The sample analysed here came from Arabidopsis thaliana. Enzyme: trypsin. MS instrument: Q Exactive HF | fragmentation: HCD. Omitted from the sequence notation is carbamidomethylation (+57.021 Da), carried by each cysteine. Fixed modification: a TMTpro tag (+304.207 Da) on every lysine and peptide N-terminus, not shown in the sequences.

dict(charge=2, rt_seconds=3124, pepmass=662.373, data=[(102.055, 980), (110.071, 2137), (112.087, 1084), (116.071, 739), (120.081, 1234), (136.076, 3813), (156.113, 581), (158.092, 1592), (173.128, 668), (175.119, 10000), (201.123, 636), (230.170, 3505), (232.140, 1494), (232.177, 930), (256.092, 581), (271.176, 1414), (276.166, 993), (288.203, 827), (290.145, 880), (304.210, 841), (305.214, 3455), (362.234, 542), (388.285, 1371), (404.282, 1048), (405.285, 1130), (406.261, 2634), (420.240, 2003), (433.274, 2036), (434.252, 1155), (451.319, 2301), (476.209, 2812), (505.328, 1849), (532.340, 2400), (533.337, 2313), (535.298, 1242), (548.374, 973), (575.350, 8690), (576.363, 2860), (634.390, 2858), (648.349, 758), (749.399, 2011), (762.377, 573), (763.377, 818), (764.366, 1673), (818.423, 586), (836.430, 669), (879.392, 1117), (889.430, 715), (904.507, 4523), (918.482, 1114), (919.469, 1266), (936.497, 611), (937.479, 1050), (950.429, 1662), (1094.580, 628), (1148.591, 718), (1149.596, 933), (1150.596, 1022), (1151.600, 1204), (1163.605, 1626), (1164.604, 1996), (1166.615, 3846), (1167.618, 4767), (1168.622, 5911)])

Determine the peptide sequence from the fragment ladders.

For precursor m/z 662.373 and charge 2+: neutral mass 1322.731 Da.

Reading the y ions from the C-terminus, with water plus a proton (19.018) as the start:
y1 175.119: +156.101 = R
y2 288.203: +113.084 = L/I
y ion 575.350: +287.147 = a gap that may be M + R (this step gives no order)
y ion 904.507: +329.157 = a stretch of undetermined residues
Last y -> MH+ (whole peptide): 419.23 = D with the terminal +304.21

b ladder from the N-terminus, baseline proton = 1.007:
b1 420.240: +419.233 = D with the terminal +304.21
b ion 749.399: +329.159 = a stretch of undetermined residues
b ion 836.430: +87.031 = S
b ion 937.479: +101.049 = T
Step from the last b ion to MH+ less water: 368.25 = a stretch of undetermined residues

Between the cleavages of b 937.479 and y 288.203, by the precursor mass: 99.06 = V

Putting the steps together: D<gap 329.159>STVLR. This is not a full sequence. Mass does not tell L from I, so L stands for either.

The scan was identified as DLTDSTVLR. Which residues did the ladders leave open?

The gap of 329.159 is LTD, calculated 329.159.
Peptide mass: 1322.737 Da (calculated).

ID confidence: firm
What each peak is: imm(R-NH3) at 112.087, y1-NH3 at 158.092, y1 at 175.119, y2-NH3 at 271.176, y2 at 288.203, tag ion at 305.214, b1 at 420.240, a2 at 505.328, y5 at 575.350, b4 at 749.399, b5-H2O at 818.423, b5 at 836.430, y8 at 904.507, b6-H2O at 919.469, b6 at 937.479